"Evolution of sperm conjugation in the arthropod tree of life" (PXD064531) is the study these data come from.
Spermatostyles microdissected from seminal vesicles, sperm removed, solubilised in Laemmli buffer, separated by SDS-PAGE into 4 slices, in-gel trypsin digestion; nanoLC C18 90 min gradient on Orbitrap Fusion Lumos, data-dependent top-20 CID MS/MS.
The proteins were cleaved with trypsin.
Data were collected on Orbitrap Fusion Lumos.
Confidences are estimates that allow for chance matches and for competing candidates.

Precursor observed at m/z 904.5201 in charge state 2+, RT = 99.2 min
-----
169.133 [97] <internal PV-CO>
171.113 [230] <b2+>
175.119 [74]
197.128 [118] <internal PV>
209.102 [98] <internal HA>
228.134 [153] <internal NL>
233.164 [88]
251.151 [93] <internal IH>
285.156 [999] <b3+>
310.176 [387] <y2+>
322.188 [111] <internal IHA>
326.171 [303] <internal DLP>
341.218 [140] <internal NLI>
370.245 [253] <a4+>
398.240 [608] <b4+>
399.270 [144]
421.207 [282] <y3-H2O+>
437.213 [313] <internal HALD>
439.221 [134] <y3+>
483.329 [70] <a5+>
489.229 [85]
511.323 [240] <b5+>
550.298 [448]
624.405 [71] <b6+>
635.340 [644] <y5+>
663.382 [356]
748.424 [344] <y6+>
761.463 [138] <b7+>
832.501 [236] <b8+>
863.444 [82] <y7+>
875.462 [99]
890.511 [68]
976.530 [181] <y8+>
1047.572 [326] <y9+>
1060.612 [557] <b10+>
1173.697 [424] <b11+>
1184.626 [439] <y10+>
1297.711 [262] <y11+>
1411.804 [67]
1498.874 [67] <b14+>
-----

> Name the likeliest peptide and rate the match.
AVNLIIHALDLPVEYK
How sure: secure

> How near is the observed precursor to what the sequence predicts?
theoretical_mz=904.5195; error=+0.7 ppm.

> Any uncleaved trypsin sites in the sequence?
No, none.